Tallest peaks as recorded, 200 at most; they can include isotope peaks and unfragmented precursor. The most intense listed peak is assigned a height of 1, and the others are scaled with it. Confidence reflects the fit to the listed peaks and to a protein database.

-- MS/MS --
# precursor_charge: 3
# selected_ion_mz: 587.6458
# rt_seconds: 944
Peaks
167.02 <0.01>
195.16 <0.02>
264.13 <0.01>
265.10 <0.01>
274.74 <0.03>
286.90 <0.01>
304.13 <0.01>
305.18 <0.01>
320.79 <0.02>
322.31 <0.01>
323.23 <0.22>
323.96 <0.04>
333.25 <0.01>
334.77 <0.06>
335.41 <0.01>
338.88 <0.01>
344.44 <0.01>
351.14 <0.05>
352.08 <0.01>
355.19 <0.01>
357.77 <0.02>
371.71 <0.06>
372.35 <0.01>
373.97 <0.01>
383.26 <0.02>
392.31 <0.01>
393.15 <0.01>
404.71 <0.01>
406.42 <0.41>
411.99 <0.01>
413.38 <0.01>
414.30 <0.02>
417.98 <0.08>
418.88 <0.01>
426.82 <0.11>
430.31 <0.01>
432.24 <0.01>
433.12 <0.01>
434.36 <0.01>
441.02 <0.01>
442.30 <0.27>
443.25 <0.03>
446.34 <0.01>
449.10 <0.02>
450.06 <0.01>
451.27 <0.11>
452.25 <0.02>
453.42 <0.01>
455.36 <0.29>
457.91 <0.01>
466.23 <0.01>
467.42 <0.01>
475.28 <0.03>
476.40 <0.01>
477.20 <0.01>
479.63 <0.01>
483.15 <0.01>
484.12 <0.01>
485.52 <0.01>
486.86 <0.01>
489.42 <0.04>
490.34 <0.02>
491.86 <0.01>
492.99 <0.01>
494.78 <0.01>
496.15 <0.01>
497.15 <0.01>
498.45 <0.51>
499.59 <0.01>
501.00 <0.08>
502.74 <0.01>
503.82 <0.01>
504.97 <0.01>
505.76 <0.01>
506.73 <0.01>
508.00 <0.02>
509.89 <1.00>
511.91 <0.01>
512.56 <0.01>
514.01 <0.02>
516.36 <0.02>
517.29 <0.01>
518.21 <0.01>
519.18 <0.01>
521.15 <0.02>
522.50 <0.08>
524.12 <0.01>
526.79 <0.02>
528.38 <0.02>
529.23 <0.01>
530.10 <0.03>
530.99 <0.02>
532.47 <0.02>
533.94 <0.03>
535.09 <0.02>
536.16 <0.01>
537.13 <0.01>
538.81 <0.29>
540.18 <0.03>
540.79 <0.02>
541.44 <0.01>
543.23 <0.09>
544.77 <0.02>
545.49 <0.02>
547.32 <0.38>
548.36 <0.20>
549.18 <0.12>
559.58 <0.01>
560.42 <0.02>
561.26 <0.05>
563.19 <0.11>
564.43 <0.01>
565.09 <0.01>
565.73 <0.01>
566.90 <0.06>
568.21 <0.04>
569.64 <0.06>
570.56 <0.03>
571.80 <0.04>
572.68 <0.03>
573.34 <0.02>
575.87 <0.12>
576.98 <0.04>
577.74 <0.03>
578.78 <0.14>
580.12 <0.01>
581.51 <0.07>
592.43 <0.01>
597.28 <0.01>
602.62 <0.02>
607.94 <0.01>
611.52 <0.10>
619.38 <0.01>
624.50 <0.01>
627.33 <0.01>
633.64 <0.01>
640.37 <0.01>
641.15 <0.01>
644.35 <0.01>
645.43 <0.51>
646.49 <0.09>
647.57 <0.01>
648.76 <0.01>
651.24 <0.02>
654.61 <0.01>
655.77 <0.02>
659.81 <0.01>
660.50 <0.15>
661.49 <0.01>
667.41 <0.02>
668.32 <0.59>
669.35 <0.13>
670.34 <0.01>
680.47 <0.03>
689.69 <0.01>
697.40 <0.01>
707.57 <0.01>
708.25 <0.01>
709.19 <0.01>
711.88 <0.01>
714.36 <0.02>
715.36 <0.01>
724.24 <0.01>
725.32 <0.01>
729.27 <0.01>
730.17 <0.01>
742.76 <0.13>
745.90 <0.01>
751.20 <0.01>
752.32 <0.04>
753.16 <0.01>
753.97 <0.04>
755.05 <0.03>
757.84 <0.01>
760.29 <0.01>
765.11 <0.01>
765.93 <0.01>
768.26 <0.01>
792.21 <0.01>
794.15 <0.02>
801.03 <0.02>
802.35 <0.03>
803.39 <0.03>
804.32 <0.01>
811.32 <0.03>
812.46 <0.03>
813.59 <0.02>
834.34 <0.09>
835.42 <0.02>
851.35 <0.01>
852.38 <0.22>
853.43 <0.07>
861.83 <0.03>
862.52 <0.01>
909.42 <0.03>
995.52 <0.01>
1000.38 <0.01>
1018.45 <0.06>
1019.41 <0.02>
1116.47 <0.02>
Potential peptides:
1) (+304.21)-HPEPSPS(+79.97)PPK(+304.21), probability 0.99
Modified residues: a TMTpro tag on the N-terminus, phosphorylation on S7 and a TMTpro tag on K10; Formula: C64[13C]14H124N15[15N]4O24P; Monoisotopic mass: 1759.9155 Da; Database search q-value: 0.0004; Protein: USP6 N-terminal-like protein (Usp6nl, Q80XC3); Protein positions: 578-587; Protein's organism: Mus musculus; Precursor neutral mass: 1759.916 Da; Stretches of unproven order: P2-E3, P4-S5
Interpreted peaks: y3^2 = 323.23, y4-H3PO4^2 = 357.77, y5-H3PO4^2 = 406.42, b5-H2O^2 = 417.98, b5^2 = 426.82, b1 = 442.30, b1 M+1 = 443.25, y1 = 451.27, y1 M+1 = 452.25, y5^2 = 455.36, b6^2 = 475.28, y7-H3PO4^2 or y6^2 = 498.45, b7-H3PO4^2 = 509.89, y7^2 = 547.32, y2 = 548.36, y9-H3PO4^2 or y8^2 = 611.52, y3 = 645.43, y3 M+1 = 646.49, b9^2 = 655.77, y9^2 = 660.50, b3 = 668.32, b3 M+1 = 669.35, y4-H3PO4 = 714.36, y4-H3PO4 M+1 = 715.36, b5-H2O = 834.34, b5-H2O M+1 = 835.42, b5 = 852.38, b5 M+1 = 853.43, y5 = 909.42, b7-H3PO4 = 1018.45, b7-H3PO4 M+1 = 1019.41

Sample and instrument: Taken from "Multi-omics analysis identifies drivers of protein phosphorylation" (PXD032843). This one is from Mus musculus. Proteins were subjected to digestion with trypsin. Method used for fragmentation: CID. Fragment tolerance: 0.5 m/z.